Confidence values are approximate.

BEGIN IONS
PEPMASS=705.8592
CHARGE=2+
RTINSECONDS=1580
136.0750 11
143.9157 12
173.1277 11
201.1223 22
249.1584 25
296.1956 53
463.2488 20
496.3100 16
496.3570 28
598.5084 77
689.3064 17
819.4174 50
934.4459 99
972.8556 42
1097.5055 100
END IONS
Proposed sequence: LSLYDLQDTQSK 90%
Elemental formula: C61H99N15O23; Theoretical neutral mass: 1409.7038 Da; Precursor error: +0.0 ppm; Cleavages seen: 5 of 11; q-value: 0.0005; Organism: Spironucleus salmonicida; Observed mass: 1409.704 Da; Order taken from the database: L1-S2, L6-D8, T9-K12
Matched peaks:
136.08	imm Y
173.13	a2
201.12	b2
296.20	b3-18
463.25	y4
689.31	y6-17
819.42	y7
934.45	y8
1097.51	y9

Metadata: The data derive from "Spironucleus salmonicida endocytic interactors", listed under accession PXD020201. This sample is of Spironucleus salmonicida origin. Experimental condition: extract: native anti-HA co-immunoprecipitation eluate. Proteins were subjected to digestion with trypsin. The mass spectrometer used for acquisition was Orbitrap Fusion Lumos.